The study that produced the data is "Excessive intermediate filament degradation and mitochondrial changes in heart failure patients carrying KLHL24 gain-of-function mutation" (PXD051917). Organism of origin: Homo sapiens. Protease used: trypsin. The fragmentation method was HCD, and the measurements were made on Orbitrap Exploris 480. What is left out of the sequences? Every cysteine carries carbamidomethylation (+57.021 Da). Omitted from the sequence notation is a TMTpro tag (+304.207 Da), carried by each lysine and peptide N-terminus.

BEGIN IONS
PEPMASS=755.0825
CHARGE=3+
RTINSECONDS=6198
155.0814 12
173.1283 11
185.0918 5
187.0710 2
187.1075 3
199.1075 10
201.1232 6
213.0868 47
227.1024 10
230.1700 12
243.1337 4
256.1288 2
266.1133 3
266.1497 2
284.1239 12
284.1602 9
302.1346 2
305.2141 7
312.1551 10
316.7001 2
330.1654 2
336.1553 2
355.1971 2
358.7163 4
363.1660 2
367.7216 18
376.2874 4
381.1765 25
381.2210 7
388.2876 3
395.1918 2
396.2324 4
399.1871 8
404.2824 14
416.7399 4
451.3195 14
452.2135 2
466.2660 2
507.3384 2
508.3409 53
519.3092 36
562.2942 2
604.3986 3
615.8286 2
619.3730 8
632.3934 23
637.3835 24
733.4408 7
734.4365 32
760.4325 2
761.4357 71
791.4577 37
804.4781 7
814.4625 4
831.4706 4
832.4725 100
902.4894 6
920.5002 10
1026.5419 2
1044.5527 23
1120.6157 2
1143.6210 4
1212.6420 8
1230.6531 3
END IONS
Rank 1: VDIEAPDVSLEGPEGK
Confidence: 0.99
Close rivals: none
Monoisotopic mass: 2262.2240 Da; Share of listed intensity explained: 88%; Protein: Neuroblast differentiation-associated protein AHNAK (AHNAK, Q09666); Residues: 1162-1177; Order not fixed by the main ion series: P6-D7
What each peak is: 155.08 internal-GP, 173.13 internal-SL-28, 185.09 internal-PD-28, 187.07 internal-EG, 187.11 internal-VS, 199.11 internal-PE-28, 201.12 internal-SL, 213.09 internal-PD, 227.10 internal-PE, 243.13 internal-IE, 284.12 internal-APD, 302.13 internal-DVS, 305.21 tag ion, 312.16 internal-PDV, 330.17 internal-SLE, 358.72 y4-18^2+, 367.72 y4^2+, 376.29 a1, 396.23 y5^2+, 399.19 internal-PDVS, 404.28 b1, 451.32 y1, 508.34 y2, 519.31 b2, 604.40 a3, 619.37 y3-18, 632.39 b3, 637.38 y3, 733.44 a4, 734.44 y4, 761.44 b4, 791.46 y5, 804.48 a5, 814.46 b5-18, 832.47 b5, 902.49 y6-18, 920.50 y6, 1026.54 b7-18, 1044.55 b7, 1120.62 y8, 1143.62 b8, 1212.64 b9-18, 1230.65 b9